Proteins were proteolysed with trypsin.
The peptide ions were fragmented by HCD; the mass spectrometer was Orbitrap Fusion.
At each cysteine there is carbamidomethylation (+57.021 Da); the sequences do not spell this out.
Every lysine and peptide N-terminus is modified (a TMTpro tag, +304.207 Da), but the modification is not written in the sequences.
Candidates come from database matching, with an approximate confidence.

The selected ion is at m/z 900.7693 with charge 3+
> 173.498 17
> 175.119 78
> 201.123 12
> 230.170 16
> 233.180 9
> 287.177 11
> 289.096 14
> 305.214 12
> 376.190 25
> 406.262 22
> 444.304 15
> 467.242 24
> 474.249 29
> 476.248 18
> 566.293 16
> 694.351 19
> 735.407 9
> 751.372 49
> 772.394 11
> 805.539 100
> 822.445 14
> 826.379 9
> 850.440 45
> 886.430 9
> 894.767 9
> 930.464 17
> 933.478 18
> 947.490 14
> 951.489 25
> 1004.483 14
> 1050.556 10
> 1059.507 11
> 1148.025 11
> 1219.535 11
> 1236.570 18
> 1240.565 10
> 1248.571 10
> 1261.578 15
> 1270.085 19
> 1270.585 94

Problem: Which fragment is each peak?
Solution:
y1	175.119
y3	444.304
y4++	287.177
y8	947.490
y8++	474.249
y10	1236.570
y20++	1148.025
b1	406.262
b2	566.293
b3	694.351
b4	751.372
b5	850.440
b6	951.489
b7	1050.556
y6-NH3	772.394
y8-NH3	930.464
y9-NH3	1059.507
y10-NH3	1219.535
b6-H2O	933.478
a5	822.445
prec-H2O+++	894.767
internal-VT	201.123
internal-CQ	289.096
whole tag	305.214

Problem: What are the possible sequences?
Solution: TCQGVTVTGQQCEGTSEEIRR
Posterior probability: 99%

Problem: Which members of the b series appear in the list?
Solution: b1, b2, b3, b4, b5, b6 and b7.